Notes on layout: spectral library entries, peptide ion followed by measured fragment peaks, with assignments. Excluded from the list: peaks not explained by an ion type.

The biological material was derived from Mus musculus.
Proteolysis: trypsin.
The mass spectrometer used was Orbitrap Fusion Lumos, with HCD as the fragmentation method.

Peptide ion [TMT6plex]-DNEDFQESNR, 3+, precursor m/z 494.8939
* mz: 120.08, intensity: 54, ion: immonium F
* mz: 158.09, intensity: 3, ion: y1-NH3
* mz: 175.12, intensity: 10, ion: y1
* mz: 202.08, intensity: 2, ion: int SN
* mz: 230.17, intensity: 4, ion: intact tag
* mz: 272.14, intensity: 4, ion: y2-NH3
* mz: 276.13, intensity: 2, ion: int FQ
* mz: 289.16, intensity: 3, ion: y2
* mz: 308.15, intensity: 3, ion: y5-H2O++
* mz: 345.20, intensity: 11, ion: b1
* mz: 359.17, intensity: 4, ion: y3-NH3
* mz: 376.19, intensity: 22, ion: y3
* mz: 431.25, intensity: 6, ion: a2
* mz: 459.24, intensity: 26, ion: b2
* mz: 487.23, intensity: 7, ion: y4-H2O
* mz: 488.21, intensity: 2, ion: y4-NH3
* mz: 505.24, intensity: 33, ion: y4
* mz: 560.29, intensity: 12, ion: a3
* mz: 570.27, intensity: 1, ion: b3-H2O
* mz: 571.26, intensity: 3, ion: b3-NH3
* mz: 588.28, intensity: 25, ion: b3
* mz: 615.28, intensity: 4, ion: y5-H2O
* mz: 616.27, intensity: 25, ion: y5-NH3
* mz: 633.30, intensity: 23, ion: y5
* mz: 685.30, intensity: 5, ion: b4-H2O
* mz: 686.28, intensity: 4, ion: b4-NH3
* mz: 703.31, intensity: 100, ion: b4
* mz: 780.36, intensity: 7, ion: y6
* mz: 822.38, intensity: 5, ion: a5
* mz: 850.38, intensity: 5, ion: b5
* mz: 895.39, intensity: 1, ion: y7
Probability: 99%